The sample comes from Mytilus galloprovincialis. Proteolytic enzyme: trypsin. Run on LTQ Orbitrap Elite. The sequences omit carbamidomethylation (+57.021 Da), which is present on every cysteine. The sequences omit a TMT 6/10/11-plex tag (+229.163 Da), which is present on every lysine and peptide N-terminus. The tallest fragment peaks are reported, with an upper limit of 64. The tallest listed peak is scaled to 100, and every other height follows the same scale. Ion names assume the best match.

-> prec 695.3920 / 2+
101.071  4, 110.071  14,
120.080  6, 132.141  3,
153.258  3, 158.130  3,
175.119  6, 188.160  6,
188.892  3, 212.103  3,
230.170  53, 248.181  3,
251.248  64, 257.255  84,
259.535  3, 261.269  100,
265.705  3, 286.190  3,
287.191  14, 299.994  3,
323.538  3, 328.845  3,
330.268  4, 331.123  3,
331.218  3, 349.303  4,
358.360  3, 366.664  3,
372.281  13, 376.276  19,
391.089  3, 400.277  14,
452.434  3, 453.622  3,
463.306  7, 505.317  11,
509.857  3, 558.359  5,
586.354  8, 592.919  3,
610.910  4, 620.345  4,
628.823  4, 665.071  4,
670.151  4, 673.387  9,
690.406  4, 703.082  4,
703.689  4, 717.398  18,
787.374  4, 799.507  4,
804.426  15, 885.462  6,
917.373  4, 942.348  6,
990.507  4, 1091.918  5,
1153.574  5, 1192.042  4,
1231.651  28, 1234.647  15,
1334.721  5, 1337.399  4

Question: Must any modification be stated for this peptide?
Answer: Nope.

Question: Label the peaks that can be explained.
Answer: {"y(1) +K": 376.276, "y(2) +E": 505.317, "y(3) +D": 620.345, "y(4) +P": 717.398, "y(5) +S": 804.426, "y(6) +W": 990.507, "b(1) +G": 287.191, "b(2) +I": 400.277, "b(3) +W": 586.354, "b(4) +S": 673.387, "b(6) +PD": 885.462, "a(2)": 372.281, "a(3)": 558.359, "cleaved tag": 230.170}

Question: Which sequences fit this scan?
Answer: GIWSPDEK [almost certain, 99%]

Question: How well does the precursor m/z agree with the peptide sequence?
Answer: The m/z calculates to 695.3926, so the error is -0.8 ppm.

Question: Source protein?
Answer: Solute carrier family 1 (Glial high affinity glutamate transporter), member 3 (MGAL_10B075882, A0A8B6GLD9), residues 78 to 85.